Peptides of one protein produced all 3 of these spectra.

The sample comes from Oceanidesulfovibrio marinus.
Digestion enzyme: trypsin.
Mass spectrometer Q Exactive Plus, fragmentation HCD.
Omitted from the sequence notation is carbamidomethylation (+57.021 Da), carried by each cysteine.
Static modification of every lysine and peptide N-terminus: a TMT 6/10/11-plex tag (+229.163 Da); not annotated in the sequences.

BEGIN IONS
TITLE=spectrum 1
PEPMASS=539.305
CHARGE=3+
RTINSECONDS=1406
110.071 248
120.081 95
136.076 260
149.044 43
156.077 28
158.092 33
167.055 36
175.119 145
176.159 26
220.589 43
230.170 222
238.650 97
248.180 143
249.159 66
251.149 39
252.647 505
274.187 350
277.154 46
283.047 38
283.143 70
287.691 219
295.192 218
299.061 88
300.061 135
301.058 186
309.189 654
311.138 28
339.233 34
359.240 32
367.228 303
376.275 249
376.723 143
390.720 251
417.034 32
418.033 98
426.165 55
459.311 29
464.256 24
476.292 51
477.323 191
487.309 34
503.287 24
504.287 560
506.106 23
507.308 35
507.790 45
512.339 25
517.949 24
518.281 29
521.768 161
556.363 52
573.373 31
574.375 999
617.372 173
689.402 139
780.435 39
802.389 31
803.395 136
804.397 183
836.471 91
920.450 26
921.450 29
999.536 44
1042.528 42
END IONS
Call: HHLYFDPTK
ID confidence: 99%
Other possibilities: none found
Annotated peaks: 110.071 imm H; 120.081 imm F; 136.076 imm Y; 230.170 cleaved tag; 249.159 internal LY-CO; 251.149 internal HL; 252.647 b2++; 277.154 internal LY; 283.143 internal YF-CO; 287.691 y3++; 309.189 b3++; 311.138 internal YF; 339.233 a1+; 367.228 b1+; 376.275 y1+; 390.720 b4++; 426.165 internal YFD; 459.311 y2-H2O+; 464.256 b5++; 476.292 a2+; 477.323 y2+; 504.287 b2+; 521.768 b6++; 556.363 y3-H2O+; 574.375 y3+; 617.372 b3+; 689.402 y4+; 780.435 b4+; 836.471 y5+; 999.536 y6+; 1042.528 b6+

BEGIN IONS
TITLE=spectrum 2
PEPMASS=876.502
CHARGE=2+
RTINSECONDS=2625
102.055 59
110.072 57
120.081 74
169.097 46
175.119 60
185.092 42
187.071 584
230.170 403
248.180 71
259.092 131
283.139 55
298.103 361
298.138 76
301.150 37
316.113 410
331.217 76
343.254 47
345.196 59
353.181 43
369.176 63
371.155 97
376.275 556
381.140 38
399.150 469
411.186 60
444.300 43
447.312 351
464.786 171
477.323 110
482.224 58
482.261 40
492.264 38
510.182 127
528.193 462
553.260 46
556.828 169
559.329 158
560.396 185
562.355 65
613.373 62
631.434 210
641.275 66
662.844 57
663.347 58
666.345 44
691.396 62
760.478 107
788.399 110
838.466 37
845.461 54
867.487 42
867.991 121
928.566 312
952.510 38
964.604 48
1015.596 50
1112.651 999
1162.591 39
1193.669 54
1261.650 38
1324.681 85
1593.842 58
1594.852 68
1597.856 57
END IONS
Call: TIDNDINFITK
ID confidence: 99%
Other possibilities: none found
Annotated peaks: 120.081 imm F; 230.170 cleaved tag; 331.217 b1+; 376.275 y1+; 444.300 b2+; 477.323 y2+; 559.329 b3+; 788.399 b5+; 867.487 precursor-H2O++; 867.991 precursor-NH3++; 964.604 y6+; 1162.591 b8+; 1193.669 y8+

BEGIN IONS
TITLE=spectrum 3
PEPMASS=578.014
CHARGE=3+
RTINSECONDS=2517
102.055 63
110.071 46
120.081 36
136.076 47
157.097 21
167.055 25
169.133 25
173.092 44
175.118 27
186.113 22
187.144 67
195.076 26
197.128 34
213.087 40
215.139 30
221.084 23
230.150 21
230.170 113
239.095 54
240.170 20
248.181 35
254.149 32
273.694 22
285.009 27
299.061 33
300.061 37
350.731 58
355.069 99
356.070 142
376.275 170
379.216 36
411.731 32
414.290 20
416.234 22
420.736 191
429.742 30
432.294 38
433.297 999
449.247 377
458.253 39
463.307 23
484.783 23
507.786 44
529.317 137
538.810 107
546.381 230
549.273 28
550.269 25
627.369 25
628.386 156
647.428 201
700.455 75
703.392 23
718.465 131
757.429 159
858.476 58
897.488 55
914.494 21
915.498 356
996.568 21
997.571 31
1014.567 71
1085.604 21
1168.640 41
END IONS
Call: ALDVETGVATLGK
ID confidence: 99%
Other possibilities: none found
Annotated peaks: 102.055 imm E; 157.097 internal GV; 173.092 internal AT; 187.144 internal TL-CO; 197.128 internal TL-H2O; 215.139 internal TL; 230.170 cleaved tag; 273.694 y3++; 350.731 y5-H2O++; 376.275 y1+; 414.290 b2+; 433.297 y2+; 529.317 b3+; 546.381 y3+; 628.386 b4+; 647.428 y4+; 700.455 y5-H2O+; 718.465 y5+; 757.429 b5+; 858.476 b6+; 897.488 b7-H2O+; 915.498 b7+; 1014.567 b8+; 1085.604 b9+; 1168.640 b10-H2O+

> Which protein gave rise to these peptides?
ATP-dependent 6-phosphofructokinase (DQK91_12980, A0A6P1ZFX2).

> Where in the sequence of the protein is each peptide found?
ALDVETGVATLGK (9-21), HHLYFDPTK (68-76), TIDNDINFITK (206-216).

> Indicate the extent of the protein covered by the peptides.
33 of the 450 residues, or 7%.